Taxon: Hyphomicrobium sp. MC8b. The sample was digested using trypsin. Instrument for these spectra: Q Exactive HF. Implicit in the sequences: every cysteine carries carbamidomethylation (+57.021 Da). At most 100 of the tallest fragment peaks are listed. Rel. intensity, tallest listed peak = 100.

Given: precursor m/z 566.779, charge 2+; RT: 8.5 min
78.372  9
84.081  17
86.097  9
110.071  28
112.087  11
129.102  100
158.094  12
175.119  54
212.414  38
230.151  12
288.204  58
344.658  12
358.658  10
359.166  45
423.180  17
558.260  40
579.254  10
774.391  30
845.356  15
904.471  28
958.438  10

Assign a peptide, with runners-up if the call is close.
RSDGYHELR
Conf.: very strong, 99%

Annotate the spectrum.
86.097 = imm(L/I), 110.071 = imm(H), 112.087 = imm(R-NH3), 158.094 = y1-NH3, 175.119 = y1, 288.204 = y2, 358.658 = b6(2+), 359.166 = b3, 423.180 = b7(2+), 558.260 = parent-NH3(2+), 579.254 = b5, 774.391 = y6, 845.356 = b7, 958.438 = b8

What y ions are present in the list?
y1, y2 and y6.